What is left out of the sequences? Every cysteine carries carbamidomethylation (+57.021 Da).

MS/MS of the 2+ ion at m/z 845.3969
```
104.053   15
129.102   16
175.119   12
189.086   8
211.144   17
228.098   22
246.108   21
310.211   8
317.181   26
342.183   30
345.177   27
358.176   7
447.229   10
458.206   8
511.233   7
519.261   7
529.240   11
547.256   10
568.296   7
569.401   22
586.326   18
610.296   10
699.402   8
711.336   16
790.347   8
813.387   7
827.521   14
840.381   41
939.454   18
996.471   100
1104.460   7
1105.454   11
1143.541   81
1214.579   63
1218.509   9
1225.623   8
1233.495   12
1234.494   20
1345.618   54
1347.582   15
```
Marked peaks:
175.12  y1 +R
447.23  y4 +ANS
610.30  y5 +Y
711.34  y6 +T
840.38  y7 +E
939.45  y8 +V
996.47  y9 +G
1143.54  y10 +F
1214.58  y11 +A
1345.62  y12 +M
189.09  b2 +ST
246.11  b3 +G
345.18  b4 +V
547.26  b6 +MA
228.10  b3-H2O
458.21  b5-H2O
529.24  b6-H2O
317.18  a4
519.26  a6
104.05  imm M
Sequence: STGVMAFGVETYANSR
Chance of being right: 99%
Could also be: none
PTMs: none | Molecular formula: C72H112N20O25S | Error: -2.1 ppm | Matched intensity: 69% | Bonds covered: 12 of 15 | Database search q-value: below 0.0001 | Measured neutral mass: 1688.779 Da

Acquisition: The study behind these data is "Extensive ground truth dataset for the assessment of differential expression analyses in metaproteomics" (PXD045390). The peptides result from digestion with trypsin. The instrument in this experiment was Orbitrap Exploris 480; ions were fragmented by HCD.